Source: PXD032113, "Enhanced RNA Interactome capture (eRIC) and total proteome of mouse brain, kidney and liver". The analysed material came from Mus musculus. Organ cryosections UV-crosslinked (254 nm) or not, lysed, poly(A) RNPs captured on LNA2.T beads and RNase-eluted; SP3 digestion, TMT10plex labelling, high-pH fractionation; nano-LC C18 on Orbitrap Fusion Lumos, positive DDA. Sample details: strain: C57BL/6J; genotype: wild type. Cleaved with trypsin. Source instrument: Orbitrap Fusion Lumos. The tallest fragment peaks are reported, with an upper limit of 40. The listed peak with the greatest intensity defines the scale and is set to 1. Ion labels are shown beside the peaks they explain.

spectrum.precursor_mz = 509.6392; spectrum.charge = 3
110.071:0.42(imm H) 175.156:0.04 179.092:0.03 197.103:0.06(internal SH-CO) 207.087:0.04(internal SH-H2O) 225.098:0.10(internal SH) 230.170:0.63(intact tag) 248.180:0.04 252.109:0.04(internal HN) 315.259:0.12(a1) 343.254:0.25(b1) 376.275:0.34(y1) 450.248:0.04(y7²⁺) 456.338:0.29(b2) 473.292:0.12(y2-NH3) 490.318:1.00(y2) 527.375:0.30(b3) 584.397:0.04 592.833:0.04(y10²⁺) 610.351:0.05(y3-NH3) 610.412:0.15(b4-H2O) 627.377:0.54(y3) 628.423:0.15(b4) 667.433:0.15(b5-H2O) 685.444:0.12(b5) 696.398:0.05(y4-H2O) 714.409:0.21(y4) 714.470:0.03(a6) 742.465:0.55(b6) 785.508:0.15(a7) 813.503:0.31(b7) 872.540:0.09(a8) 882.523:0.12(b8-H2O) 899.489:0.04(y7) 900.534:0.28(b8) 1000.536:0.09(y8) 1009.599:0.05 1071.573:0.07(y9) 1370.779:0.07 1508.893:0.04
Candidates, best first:
- (+229.16)-ILATGGASHNK(+229.16) | very high
Modifications: a TMT 6/10/11-plex tag on the N-terminus and a TMT 6/10/11-plex tag on K11
Monoisotopic mass: 1525.8982 Da
Precursor error: -1.6 ppm
Intensity explained: 96%
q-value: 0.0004
Protein: Xylulose kinase (Xylb, Q3TNA1)
Residues: 451-461
Species: Mus musculus
Precursor neutral mass: 1525.896 Da